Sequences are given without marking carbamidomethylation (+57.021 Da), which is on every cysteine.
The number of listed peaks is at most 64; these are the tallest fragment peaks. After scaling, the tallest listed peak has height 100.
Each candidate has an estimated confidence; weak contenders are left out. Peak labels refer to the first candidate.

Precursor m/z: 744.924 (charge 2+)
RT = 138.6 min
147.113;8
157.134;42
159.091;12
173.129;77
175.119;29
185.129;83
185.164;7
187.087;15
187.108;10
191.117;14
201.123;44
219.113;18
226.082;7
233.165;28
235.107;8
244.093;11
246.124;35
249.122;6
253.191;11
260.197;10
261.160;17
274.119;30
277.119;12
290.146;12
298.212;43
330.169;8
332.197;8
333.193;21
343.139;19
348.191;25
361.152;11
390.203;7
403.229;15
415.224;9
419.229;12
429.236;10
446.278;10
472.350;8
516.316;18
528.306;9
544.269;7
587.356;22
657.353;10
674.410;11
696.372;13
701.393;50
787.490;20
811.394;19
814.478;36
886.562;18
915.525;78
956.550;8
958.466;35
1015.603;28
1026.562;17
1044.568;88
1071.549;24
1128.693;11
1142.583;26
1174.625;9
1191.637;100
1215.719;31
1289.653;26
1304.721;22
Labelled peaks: 175.119 y1 +R; 290.146 y2 +D; 403.229 y3 +I; 516.316 y4 +L; 587.356 y5 +A; 701.393 y6 +N; 814.478 y7 +L; 915.525 y8 +T; 1044.568 y9 +E; 1191.637 y10 +F; 1304.721 y11 +L; 185.129 b2 +AL; 298.212 b3 +L; 1026.562 y9-H2O; 157.134 a2; 233.165 int LF-CO; 249.122 int FE-CO; 261.160 int LF; 277.119 int FE; 390.203 int LFE
ID: ALLFETLNALIDR, 0.99
Mods: none
Monoisotopic mass: 1487.8348 Da
Explained intensity: 49%
From protein: DNA polymerase III subunit gamma/tau (dnaX, A0A1Z3N453)
Organism: Bdellovibrio bacteriovorus
Measured neutral mass: 1487.833 Da
Stretches of unproven order: A1-L2

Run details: The sample: organism: Bdellovibrio bacteriovorus; material: cells; extract: whole cell extract; method: Q Exactive, HCD, 120 min gradient. Cleaved with trypsin. Precursor fragmentation: HCD.